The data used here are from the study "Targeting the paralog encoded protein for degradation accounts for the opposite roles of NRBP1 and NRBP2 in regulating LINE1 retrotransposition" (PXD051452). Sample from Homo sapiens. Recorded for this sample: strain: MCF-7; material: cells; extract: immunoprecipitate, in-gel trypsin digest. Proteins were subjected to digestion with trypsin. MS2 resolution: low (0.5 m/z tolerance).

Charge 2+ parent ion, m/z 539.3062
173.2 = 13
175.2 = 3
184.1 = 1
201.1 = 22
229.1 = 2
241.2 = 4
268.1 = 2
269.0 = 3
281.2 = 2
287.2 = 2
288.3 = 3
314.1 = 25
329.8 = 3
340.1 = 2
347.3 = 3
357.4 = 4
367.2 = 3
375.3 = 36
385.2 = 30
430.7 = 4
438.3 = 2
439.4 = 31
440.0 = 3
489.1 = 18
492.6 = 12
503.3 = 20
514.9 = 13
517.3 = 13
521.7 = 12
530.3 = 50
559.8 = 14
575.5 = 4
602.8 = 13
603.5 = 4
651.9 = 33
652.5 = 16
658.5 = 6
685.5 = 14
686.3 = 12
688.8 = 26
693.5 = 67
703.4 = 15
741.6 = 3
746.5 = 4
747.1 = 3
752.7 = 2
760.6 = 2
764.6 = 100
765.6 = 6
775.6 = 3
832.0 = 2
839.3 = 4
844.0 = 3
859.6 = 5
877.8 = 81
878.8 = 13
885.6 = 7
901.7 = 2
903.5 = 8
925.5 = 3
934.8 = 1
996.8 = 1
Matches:
#1 SLLAW(kyn)QSLR, probability 0.90
Modifications: oxidation to kynurenine on W5
Formula: C48H80N14O14
Error: +0.0 ppm
Intensity explained: 69%
Bonds covered: 7 of 8
Order taken from the database: S1-L2
Identified fragments: y6+ at 764.6 | y7+ at 877.8 | y5+ at 693.5 | p-H2O++ at 530.3 | y3+ at 375.3 | y7++ at 439.4 | b4+ at 385.2 | b3+ at 314.1 | b2+ at 201.1 | y4+ at 503.3 | b6+ at 703.4 | b6-H2O+ at 685.5 | a2+ at 173.2 | y7+ M+1 at 878.8 | b8+ at 903.5 | b8-H2O+ at 885.6 | y6+ M+1 at 765.6 | y7-H2O+ at 859.6 | y6-H2O+ at 746.5 | b5+ at 575.5 | y5++ at 347.3 | y1+ at 175.2 | b4-H2O+ at 367.2 | y2+ at 288.3